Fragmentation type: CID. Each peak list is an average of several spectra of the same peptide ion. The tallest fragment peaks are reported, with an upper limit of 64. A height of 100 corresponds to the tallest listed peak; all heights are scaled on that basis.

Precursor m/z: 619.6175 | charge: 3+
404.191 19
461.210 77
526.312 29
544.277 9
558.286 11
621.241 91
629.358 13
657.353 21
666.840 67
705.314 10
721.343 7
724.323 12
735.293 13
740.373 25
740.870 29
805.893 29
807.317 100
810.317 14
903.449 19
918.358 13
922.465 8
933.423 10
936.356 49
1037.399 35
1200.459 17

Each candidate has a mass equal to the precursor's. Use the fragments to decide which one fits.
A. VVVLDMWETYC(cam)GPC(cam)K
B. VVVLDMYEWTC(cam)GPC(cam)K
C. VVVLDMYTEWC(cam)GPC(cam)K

C - VVVLDMYTEWC(cam)GPC(cam)K. b and y ions matched in the spectrum: 6 for A, 7 for B and 9 for C.

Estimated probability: 99%
Assigned peaks: 404.191 = y3, 461.210 = y4, 526.312 = b5, 621.241 = y5, 629.358 = a6, 657.353 = b6, 807.317 = y6, 903.449 = b8-H2O, 936.356 = y7, 1037.399 = y8, 1200.459 = y9